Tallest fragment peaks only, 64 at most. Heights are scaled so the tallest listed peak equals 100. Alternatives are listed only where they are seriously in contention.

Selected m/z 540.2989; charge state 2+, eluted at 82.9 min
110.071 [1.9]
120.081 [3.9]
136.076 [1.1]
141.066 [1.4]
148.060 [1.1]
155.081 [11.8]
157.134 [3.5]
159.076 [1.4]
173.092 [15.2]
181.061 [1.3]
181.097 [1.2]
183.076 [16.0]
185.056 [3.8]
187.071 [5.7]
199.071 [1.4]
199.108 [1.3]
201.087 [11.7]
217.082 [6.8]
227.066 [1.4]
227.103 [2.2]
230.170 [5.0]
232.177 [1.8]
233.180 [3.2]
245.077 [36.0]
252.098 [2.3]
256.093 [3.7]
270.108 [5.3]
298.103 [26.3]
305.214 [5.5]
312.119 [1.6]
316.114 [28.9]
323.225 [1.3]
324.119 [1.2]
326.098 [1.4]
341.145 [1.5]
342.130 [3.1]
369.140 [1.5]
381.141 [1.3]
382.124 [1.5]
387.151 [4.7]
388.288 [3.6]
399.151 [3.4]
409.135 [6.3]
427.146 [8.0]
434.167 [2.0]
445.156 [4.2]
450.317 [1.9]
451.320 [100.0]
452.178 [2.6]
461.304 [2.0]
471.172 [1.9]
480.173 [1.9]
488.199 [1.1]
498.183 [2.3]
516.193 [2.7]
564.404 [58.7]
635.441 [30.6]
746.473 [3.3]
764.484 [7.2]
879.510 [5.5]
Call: [+42.0106]-ADSAELK[+304.2071] (confidence 0.50); [+42.0106]-ASDAELK[+304.2071] (confidence 0.40)
Explained peaks (top candidate): internal-SA-18 141.066, internal-SA 159.076, a2 201.087, b3-18 298.103, intact tag 305.214, b3 316.114, b4-18 369.140, b4 387.151, y1 451.320, a5 488.199, b5-18 498.183, b5 516.193, y2 564.404, y4-18 746.473, y4 764.484

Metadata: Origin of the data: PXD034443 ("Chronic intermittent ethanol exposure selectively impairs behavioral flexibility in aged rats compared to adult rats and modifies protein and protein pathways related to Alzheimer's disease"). The origin of the sample is Rattus norvegicus. Sample details: material: hippocampus; time: aged (70 weeks old at start); tmt mix: ethanol gavage and water gavage rats; fraction: 16. The sample was digested using trypsin. Acquired on Q Exactive HF.